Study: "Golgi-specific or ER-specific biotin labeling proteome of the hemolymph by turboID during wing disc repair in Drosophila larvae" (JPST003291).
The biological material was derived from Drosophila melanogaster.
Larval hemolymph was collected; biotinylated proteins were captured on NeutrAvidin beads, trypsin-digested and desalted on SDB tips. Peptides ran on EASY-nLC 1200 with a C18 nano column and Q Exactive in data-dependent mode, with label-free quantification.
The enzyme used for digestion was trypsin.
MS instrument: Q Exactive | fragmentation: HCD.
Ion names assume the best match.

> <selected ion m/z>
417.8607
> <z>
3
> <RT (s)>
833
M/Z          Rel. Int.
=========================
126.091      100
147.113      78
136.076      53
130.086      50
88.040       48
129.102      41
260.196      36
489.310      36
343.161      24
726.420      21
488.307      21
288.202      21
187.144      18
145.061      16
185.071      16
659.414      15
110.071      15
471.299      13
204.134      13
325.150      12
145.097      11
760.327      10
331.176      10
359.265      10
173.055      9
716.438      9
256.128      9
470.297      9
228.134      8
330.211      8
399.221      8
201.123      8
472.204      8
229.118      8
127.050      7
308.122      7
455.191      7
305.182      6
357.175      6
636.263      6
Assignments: 147.113: y1+, 760.327: y6+, 129.102: y1-H2O+, 130.086: y1-NH3+, 88.040: Imm-D, 110.071: Imm-H, 136.076: Imm-Y
Possible sequences:
- YNTLTDMHEK: tentative
Precursor neutral mass: 1250.560 Da